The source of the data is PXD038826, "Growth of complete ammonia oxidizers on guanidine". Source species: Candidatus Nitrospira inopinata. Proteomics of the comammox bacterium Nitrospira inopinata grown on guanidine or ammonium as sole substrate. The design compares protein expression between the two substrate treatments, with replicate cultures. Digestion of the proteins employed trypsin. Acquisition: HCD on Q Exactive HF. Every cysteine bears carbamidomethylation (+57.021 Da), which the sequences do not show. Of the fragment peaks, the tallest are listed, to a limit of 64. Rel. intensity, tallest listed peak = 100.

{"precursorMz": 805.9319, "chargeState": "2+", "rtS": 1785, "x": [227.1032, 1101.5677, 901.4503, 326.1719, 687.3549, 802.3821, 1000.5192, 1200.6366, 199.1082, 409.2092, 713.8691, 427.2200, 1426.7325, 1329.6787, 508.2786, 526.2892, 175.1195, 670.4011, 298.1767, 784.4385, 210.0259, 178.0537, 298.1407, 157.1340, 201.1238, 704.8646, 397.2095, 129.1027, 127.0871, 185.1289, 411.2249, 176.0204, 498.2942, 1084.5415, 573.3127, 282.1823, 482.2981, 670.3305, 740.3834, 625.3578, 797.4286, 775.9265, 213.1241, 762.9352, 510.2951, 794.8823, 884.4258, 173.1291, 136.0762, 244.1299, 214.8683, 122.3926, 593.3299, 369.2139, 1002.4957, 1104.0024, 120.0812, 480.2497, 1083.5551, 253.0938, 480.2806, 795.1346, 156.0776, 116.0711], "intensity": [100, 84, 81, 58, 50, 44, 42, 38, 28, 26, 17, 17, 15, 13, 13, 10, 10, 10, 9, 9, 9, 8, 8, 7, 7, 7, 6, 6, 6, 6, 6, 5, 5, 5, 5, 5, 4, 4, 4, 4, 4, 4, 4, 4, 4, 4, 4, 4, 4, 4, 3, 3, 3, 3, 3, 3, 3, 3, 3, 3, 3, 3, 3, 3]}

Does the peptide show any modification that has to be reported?
None.

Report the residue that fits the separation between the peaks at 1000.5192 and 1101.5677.
The spacing of 101.0485 matches threonine (T), whose residue mass is 101.0477.

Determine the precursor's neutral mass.
The neutral mass is 1609.849 Da, from (m/z − 1.00728) × 2.

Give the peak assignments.
* 573.3127 = y6
* 687.3549 = y7
* 802.3821 = y8
* 901.4503 = y9
* 1000.5192 = y10
* 1101.5677 = y11
* 1200.6366 = y12
* 1329.6787 = y13
* 1426.7325 = y14
* 713.8691 = y14(2+)
* 185.1289 = b2
* 282.1823 = b3
* 411.2249 = b4
* 510.2951 = b5
* 670.3305 = y7-NH3
* 884.4258 = y9-NH3
* 1083.5551 = y11-H2O
* 1084.5415 = y11-NH3
* 704.8646 = y14-H2O(2+)
* 740.3834 = y15-H2O(2+)
* 593.3299 = b6-H2O
* 157.1340 = a2
* 482.2981 = a5
* 173.1291 = int. VT-CO
* 199.1082 = int. PE-CO
* 201.1238 = int. VT
* 227.1032 = int. PE
* 298.1407 = int. APE
* 326.1719 = int. PEV
* 397.2095 = int. APEV
* 427.2200 = int. PEVT
* 526.2892 = int. PEVTV
* 625.3578 = int. PEVTVV

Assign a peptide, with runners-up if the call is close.
#1 IAPEVTVVDNRQGGGV | near certain

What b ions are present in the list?
b2, b3, b4 and b5.

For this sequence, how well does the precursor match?
The m/z calculates to 805.9285, so the error is +4.3 ppm.